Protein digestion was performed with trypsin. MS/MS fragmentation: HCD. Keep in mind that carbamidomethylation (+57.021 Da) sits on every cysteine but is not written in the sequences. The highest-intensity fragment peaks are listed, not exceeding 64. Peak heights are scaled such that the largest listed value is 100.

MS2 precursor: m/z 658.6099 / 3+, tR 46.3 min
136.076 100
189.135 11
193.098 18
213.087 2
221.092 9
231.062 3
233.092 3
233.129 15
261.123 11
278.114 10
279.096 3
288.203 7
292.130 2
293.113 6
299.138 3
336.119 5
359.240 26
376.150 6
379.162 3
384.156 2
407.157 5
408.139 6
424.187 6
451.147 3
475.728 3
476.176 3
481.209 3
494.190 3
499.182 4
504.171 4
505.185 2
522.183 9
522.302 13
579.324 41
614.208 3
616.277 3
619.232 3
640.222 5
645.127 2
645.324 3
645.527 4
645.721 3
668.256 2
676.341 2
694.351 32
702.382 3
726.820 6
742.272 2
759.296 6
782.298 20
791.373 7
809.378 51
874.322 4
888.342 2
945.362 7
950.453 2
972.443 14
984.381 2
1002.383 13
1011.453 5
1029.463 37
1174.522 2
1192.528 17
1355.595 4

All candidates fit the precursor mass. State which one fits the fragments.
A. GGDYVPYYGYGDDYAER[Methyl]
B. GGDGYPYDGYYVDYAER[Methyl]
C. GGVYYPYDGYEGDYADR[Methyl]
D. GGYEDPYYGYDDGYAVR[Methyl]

D, i.e. GGYEDPYYGYDDGYAVR[Methyl]. The number of matched b and y ions is 1 for A, 1 for B, 1 for C and 19 for D.

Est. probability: 0.99
Peak labels: 136.076 imm Y, 189.135 y1, 193.098 internal-GY-28, 213.087 internal-DP, 221.092 internal-GY, 231.062 internal-DD, 233.129 internal-PY-28, 261.123 internal-PY, 278.114 b3, 279.096 internal-YD, 288.203 y2, 292.130 internal-GYA, 293.113 internal-YE, 336.119 internal-GYD, 359.240 y3, 376.150 internal-DPY, 379.162 a4, 384.156 internal-YYG, 407.157 b4, 408.139 internal-YED, 424.187 internal-PYY, 451.147 internal-GYDD, 481.209 internal-PYYG, 494.190 a5, 499.182 internal-YGYD, 504.171 b5-18, 522.183 b5, 522.302 y4, 579.324 y5, 619.232 b6, 676.341 y6-18, 694.351 y6, 726.820 y12(2+), 759.296 internal-PYYGYD, 782.298 b7, 791.373 y7-18, 809.378 y7, 945.362 b8, 972.443 y8, 984.381 b9-18, 1002.383 b9, 1011.453 y9-18, 1029.463 y9, 1174.522 y10-18, 1192.528 y10, 1355.595 y11